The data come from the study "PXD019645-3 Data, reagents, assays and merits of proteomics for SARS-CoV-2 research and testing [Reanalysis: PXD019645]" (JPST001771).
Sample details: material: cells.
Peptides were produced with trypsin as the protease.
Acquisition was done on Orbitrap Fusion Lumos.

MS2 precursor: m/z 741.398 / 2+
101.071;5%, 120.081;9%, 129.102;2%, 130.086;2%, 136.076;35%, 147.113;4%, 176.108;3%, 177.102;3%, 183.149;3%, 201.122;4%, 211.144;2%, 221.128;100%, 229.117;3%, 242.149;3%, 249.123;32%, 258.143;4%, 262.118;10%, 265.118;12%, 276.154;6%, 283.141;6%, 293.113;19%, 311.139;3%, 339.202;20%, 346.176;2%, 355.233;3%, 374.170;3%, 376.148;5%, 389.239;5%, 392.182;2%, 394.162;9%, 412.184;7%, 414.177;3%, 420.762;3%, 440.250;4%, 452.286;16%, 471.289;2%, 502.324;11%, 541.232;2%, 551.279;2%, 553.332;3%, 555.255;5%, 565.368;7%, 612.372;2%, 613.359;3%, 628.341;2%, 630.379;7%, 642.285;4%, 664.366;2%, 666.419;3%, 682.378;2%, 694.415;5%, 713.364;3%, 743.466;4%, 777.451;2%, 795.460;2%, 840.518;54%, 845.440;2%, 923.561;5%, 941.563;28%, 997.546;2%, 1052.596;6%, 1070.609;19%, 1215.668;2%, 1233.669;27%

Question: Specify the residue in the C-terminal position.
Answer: K, lysine.

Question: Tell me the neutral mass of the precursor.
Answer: 1480.781 Da, found by subtracting 1.00728 from the m/z and multiplying the difference by 2.

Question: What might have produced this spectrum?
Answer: TFYETPLQLLEK
How sure: 99%

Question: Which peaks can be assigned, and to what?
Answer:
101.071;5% immonium Q, 120.081;9% immonium F, 129.102;2% y1-H2O, 130.086;2% y1-NH3, 136.076;35% immonium Y, 147.113;4% y1, 176.108;3% unassigned, 177.102;3% unassigned, 183.149;3% internal-PL-CO, 201.122;4% unassigned, 211.144;2% internal-PL, 221.128;100% a2, 229.117;3% unassigned, 242.149;3% internal-LQ, 249.123;32% b2, 258.143;4% y2-H2O, 262.118;10% unassigned, 265.118;12% internal-YE-CO, 276.154;6% y2, 283.141;6% internal-FY-CO, 293.113;19% internal-YE, 311.139;3% internal-FY, 339.202;20% internal-PLQ, 346.176;2% unassigned, 355.233;3% internal-LQL, 374.170;3% unassigned, 376.148;5% internal-YET-H2O, 389.239;5% y3, 392.182;2% unassigned, 394.162;9% internal-YET, 412.184;7% b3, 414.177;3% unassigned, 420.762;3% y7++, 440.250;4% internal-TPLQ, 452.286;16% internal-PLQL, 471.289;2% y8++, 502.324;11% y4, 541.232;2% b4, 551.279;2% unassigned, 553.332;3% unassigned, 555.255;5% unassigned, 565.368;7% internal-PLQLL, 612.372;2% y5-H2O, 613.359;3% y5-NH3, 628.341;2% unassigned, 630.379;7% y5, 642.285;4% b5, 664.366;2% unassigned, 666.419;3% unassigned, 682.378;2% unassigned, 694.415;5% internal-PLQLLE, 713.364;3% unassigned, 743.466;4% y6, 777.451;2% unassigned, 795.460;2% unassigned, 840.518;54% y7, 845.440;2% unassigned, 923.561;5% y8-H2O, 941.563;28% y8, 997.546;2% unassigned, 1052.596;6% y9-H2O, 1070.609;19% y9, 1215.668;2% y10-H2O, 1233.669;27% y10

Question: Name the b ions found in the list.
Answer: b2, b3, b4 and b5.